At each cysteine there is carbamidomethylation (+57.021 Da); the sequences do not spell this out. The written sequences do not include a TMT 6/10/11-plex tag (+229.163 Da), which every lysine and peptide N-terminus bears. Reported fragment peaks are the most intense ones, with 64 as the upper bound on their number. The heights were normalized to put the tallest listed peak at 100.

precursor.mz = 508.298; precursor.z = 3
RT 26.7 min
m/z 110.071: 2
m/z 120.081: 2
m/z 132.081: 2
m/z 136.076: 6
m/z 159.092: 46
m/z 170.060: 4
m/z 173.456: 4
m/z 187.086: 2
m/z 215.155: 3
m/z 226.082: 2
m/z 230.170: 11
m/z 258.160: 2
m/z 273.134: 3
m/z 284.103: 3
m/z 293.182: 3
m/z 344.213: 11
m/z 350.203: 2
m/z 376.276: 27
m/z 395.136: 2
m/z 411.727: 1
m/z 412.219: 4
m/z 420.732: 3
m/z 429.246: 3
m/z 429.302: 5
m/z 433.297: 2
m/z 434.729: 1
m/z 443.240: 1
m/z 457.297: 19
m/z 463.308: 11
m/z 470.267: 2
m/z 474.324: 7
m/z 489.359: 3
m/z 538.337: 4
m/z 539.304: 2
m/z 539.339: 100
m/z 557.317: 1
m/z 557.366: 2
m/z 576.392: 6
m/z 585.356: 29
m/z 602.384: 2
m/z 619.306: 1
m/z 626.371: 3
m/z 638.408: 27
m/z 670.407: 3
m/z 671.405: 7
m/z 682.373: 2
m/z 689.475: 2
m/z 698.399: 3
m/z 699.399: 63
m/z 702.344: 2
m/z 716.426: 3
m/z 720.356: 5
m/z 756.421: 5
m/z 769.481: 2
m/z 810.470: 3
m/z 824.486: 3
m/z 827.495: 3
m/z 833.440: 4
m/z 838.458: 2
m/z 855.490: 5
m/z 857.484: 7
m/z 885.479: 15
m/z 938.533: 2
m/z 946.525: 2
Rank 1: NIQNWVYK
Chance of being right: 99%
Competing matches: nothing close
Chemical formula: C66[13C]8H113N15[15N]2O17 | Calculated mass: 1521.8709 Da | Share of listed intensity explained: 74% | Source protein: Dynein axonemal heavy chain 8 (DNAH8, Q96JB1) | Position in protein: 1473-1480 | Species: Homo sapiens
Marked peaks: 136.08 imm(Y), 159.09 imm(W), 230.17 whole tag, 344.21 b1, 376.28 y1, 429.30 a2, 457.30 b2, 539.34 y2, 557.37 a3, 585.36 b3, 638.41 y3, 671.41 a4, 682.37 b4-NH3, 699.40 b4, 824.49 y4, 857.48 a5, 885.48 b5, 938.53 y5

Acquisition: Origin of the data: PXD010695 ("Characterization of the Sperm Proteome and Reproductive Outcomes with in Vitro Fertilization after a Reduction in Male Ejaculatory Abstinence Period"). The biological material was derived from Homo sapiens. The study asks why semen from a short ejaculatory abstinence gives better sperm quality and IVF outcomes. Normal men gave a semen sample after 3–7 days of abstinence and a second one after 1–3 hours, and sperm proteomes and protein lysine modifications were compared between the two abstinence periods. The sample: material: sperm from semen; clinical group: normal. Enzyme: trypsin. Fragmentation by HCD; spectra measured on Orbitrap Fusion.